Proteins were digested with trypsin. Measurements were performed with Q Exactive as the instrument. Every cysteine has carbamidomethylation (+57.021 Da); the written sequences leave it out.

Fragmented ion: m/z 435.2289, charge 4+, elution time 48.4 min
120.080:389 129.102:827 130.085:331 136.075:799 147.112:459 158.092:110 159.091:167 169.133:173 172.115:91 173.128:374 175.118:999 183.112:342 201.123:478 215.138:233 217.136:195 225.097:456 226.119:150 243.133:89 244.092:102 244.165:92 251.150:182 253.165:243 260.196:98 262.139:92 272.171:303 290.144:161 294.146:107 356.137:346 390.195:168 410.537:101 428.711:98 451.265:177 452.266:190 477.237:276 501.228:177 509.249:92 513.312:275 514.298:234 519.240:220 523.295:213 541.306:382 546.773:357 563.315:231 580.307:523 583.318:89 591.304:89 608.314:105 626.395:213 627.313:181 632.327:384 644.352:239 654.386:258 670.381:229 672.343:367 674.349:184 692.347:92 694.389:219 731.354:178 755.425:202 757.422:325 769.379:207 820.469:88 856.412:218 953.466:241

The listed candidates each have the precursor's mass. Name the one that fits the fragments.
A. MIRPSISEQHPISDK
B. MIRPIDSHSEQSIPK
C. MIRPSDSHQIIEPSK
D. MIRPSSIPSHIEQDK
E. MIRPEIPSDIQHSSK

Select D (MIRPSSIPSHIEQDK). Matched b and y ion counts: 5 for A, 3 for B, 2 for C, 12 for D and 2 for E.

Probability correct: 0.99
Peak labels: 129.102 y1-H2O, 130.085 y1-NH3, 147.112 y1, 201.123 b3^2+, 217.136 a2, 262.139 y2, 390.195 y3, 428.711 y7^2+, 477.237 y8^2+, 501.228 y4-H2O, 519.240 y4, 632.327 y5, 644.352 a6, 672.343 b6, 769.379 y6, 856.412 y7, 953.466 y8